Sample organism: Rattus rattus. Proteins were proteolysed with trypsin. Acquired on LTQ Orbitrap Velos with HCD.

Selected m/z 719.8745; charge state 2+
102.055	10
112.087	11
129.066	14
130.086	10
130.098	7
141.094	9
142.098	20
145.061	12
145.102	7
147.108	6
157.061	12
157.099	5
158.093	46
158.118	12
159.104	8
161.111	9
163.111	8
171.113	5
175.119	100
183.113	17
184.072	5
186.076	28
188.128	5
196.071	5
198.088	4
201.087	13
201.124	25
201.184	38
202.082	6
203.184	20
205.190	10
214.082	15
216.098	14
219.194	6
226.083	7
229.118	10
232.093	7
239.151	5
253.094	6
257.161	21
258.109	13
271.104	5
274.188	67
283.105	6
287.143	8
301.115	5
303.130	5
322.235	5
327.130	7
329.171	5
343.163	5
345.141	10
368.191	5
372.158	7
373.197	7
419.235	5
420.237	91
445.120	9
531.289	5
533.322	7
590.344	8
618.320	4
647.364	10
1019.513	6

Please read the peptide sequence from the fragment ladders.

The 2+ precursor at m/z 719.8745 corresponds to a neutral mass of 1437.734 Da.

Take water plus a proton (19.018) as the start and read the y series from the C-terminus:
y1 175.119: +156.101 = R
y2 274.188: +99.069 = V
y? 531.289: +257.101 = a gap that could be A + W, or C(+57.02) + P, or E + Q
y? 618.320: +87.031 = S
y? 1019.513: +401.193 = unidentified residues
Beyond the last y ion, up to the whole peptide (MH+): 419.23 = D with the terminal +304.21

Stepping through the b ions from the N-terminus, beginning from a proton (1.007):
b1 420.237: +419.230 = D with the terminal +304.21
b2 533.322: +113.085 = L/I
b3 590.344: +57.022 = G
b4 647.364: +57.020 = G

The complement of y 618.320 lies 174.06 from b 647.364: possibly S + S

Together the steps give (+304.21)-DLGG[174.06]S[257.101]VR, with each open stretch written as its mass. Leu and Ile weigh the same, so both are written L.

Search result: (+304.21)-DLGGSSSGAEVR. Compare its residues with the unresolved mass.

174.06 = SS (calculated 174.064)
257.101 = GAE (calculated 257.101)
Peptide mass: 1437.737 Da (calculated).

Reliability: confident, 99%
Fragment annotation:
m/z 175.119: y1
m/z 274.188: y2
m/z 531.289: y5
m/z 618.320: y6
m/z 1019.513: y11
m/z 420.237: b1
m/z 533.322: b2
m/z 590.344: b3
m/z 647.364: b4
m/z 158.093: y1-NH3
m/z 257.161: y2-NH3
m/z 129.066: int. GA
m/z 145.061: int. GS
m/z 171.113: int. LG
m/z 184.072: int. GGS-H2O
m/z 198.088: int. SGA-H2O
m/z 201.087: int. AE
m/z 201.124: int. EV-CO
m/z 202.082: int. GGS
m/z 214.082: int. GSS-H2O
m/z 216.098: int. SGA
m/z 229.118: int. EV
m/z 232.093: int. GSS
m/z 258.109: int. GAE
m/z 303.130: int. SSGA
m/z 345.141: int. SGAE
m/z 102.055: E immonium
m/z 112.087: R-NH3 immonium